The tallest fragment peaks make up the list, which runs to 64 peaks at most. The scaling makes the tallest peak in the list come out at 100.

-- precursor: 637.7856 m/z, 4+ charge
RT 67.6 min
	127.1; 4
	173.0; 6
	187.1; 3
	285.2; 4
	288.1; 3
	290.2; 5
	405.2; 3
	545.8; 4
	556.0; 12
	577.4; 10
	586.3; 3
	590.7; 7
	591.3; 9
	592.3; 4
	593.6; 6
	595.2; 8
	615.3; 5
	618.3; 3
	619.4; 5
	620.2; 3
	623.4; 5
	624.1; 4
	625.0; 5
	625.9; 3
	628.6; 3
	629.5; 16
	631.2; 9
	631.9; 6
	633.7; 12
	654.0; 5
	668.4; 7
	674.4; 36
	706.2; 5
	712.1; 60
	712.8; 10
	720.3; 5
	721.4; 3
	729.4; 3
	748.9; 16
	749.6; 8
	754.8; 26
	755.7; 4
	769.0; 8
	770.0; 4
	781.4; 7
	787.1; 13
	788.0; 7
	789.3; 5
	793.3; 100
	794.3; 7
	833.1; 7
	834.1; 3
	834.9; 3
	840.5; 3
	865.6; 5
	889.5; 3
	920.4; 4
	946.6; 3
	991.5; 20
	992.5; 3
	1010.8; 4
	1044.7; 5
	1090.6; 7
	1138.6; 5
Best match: GDDQLELIKDDEKEAEEGEDDR - very high, 99%
Molecular formula: C102H162N28O48; Calculated mass: 2547.1096 Da; Matched intensity: 36%; Bond coverage: 14 of 21
Fragment annotation: b2 173.0 | b3 288.1 | y2 290.2 | y3 405.2 | y14+++ 556.0 | y5 591.3 | y5 13C 592.3 | y16+++ 631.2 | y11++ 654.0 | y17+++ 674.4 | y18+++ 712.1 | y6 720.3 | y6 13C 721.4 | y19+++ 754.8 | y13++ 769.0 | y14++ 833.1 | y15++ 889.5 | y8 920.4

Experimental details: The sample was taken from Homo sapiens. The sample: strain: HEK293 Flp-In T-REx; material: centrosome-nucleus complexes; extract: streptavidin pull-down (BioID). Protein digestion was performed with trypsin. Spectra were recorded on Orbitrap Fusion using CID fragmentation. Fragment tolerance: 0.5 m/z.